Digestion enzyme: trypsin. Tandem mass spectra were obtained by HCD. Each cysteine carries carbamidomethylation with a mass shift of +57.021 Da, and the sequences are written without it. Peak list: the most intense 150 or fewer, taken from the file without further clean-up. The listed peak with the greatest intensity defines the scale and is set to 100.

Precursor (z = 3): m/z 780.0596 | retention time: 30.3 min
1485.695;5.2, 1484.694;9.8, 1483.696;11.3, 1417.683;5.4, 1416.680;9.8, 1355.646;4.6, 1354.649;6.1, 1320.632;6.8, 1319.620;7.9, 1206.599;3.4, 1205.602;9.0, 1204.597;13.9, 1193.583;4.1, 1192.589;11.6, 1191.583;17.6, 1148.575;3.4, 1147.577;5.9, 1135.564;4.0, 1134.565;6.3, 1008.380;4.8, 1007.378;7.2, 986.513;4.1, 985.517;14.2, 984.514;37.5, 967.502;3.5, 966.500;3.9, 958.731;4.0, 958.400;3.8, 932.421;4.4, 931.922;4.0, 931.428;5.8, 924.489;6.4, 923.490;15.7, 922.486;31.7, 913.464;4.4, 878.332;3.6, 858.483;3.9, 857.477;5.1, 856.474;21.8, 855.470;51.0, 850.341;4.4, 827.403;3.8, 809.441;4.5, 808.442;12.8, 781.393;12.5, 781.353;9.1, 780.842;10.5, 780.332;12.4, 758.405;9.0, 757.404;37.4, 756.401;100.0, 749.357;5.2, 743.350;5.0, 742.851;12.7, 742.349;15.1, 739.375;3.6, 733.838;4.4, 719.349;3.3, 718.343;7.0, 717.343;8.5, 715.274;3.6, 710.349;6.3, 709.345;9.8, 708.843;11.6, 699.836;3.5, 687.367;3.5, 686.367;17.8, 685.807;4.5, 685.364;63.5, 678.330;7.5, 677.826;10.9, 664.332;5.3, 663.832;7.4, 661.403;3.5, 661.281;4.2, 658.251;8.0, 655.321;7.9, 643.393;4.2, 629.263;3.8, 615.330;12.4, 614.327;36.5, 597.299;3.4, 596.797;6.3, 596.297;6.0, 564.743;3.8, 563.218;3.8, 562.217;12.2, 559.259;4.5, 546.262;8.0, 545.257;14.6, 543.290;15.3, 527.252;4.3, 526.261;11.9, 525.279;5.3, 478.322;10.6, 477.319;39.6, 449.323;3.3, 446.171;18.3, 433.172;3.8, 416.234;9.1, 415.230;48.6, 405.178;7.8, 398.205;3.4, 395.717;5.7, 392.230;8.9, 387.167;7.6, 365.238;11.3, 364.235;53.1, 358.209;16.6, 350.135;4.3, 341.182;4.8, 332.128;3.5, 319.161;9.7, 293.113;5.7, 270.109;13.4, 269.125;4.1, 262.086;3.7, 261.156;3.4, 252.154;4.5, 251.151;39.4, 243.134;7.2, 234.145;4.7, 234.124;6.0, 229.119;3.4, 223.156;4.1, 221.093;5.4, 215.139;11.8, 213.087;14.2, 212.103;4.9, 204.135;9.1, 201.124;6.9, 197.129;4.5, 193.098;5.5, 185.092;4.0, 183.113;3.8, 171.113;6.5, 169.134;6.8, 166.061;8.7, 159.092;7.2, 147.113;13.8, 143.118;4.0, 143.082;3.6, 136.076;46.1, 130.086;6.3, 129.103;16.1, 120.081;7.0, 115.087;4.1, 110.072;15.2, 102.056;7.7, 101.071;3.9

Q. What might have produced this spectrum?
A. IHILPSM[+15.9949]NPDGYEVAAAQGPNK
Certainty: 99%

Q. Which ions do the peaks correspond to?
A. 101.071 is immonium Q, 102.056 is immonium E, 110.072 is immonium H, 115.087 is internal-AA-28, 129.103 is y1-18, 130.086 is y1-17, 136.076 is immonium Y, 143.082 is internal-AA, 143.118 is internal-VA-28, 147.113 is y1, 171.113 is internal-VA, 185.092 is internal-PS, 193.098 is internal-GY-28, 201.124 is internal-EV-28, 212.103 is internal-NP, 213.087 is internal-PD, 221.093 is internal-GY, 223.156 is a2, 229.119 is internal-EV, 251.151 is b2, 252.154 is b2+i, 261.156 is y2, 262.086 is internal-M[+15.9949]N, 269.125 is internal-GPN, 270.109 is internal-PDG, 293.113 is internal-YE, 332.128 is internal-PSM[+15.9949], 341.182 is y3-17, 350.135 is internal-GYE, 358.209 is y3, 364.235 is b3, 365.238 is b3+i, 395.717 is b7-18(2+), 398.205 is y4-17, 415.230 is y4, 416.234 is y4+i, 433.172 is internal-PDGY, 446.171 is internal-PSM[+15.9949]N, 449.323 is a4, 477.319 is b4, 478.322 is b4+i, 526.261 is y5-17, 543.290 is y5, 562.217 is internal-PDGYE, 563.218 is internal-PDGYE+i, 596.297 is b11(2+), 596.797 is b11(2+)+i, 597.299 is b11(2+)+2i, 614.327 is y6, 615.330 is y6+i, 643.393 is b6-18, 658.251 is internal-PSM[+15.9949]NPD, 661.281 is internal-PDGYEV, 661.403 is b6, 677.826 is b12(2+), 678.330 is b12(2+)+i, 685.364 is y7, 686.367 is y7+i, 687.367 is y7+2i, 699.836 is y14-18(2+), 708.843 is y14(2+), 709.345 is y14(2+)+i, 733.838 is b13-17(2+), 739.375 is y8-17, 742.349 is b13(2+), 742.851 is b13(2+)+i, 743.350 is b13(2+)+2i, 756.401 is y8, 757.404 is y8+i, 758.405 is y8+2i, 808.442 is b7, 809.441 is b7+i, 827.403 is b15(2+), 855.470 is y9, 856.474 is y9+i, 857.477 is y9+2i, 858.483 is b8-64, 922.486 is b8, 923.490 is b8+i, 924.489 is b8+2i, 931.428 is y18(2+), 931.922 is y18(2+)+i, 932.421 is y18(2+)+2i, 966.500 is y10-18, 967.502 is y10-18+i, 984.514 is y10, 985.517 is y10+i, 986.513 is y10+2i, 1134.565 is b10, 1135.564 is b10+i, 1147.577 is y11, 1148.575 is y11+i, 1191.583 is b11, 1192.589 is b11+i, 1193.583 is b11+2i, 1204.597 is y12, 1205.602 is y12+i, 1206.599 is y12+2i, 1319.620 is y13, 1320.632 is y13+i, 1354.649 is b12, 1355.646 is b12+i, 1416.680 is y14, 1417.683 is y14+i, 1483.696 is b13, 1484.694 is b13+i, 1485.695 is b13+2i

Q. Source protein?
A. Carboxypeptidase N catalytic chain (CPN1, P15169), residues 123 to 144.

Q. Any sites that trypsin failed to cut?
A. No, none.

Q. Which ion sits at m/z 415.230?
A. At m/z 415.230 the ion is y4, which denotes the last 4 residues (GPNK), charge 1+.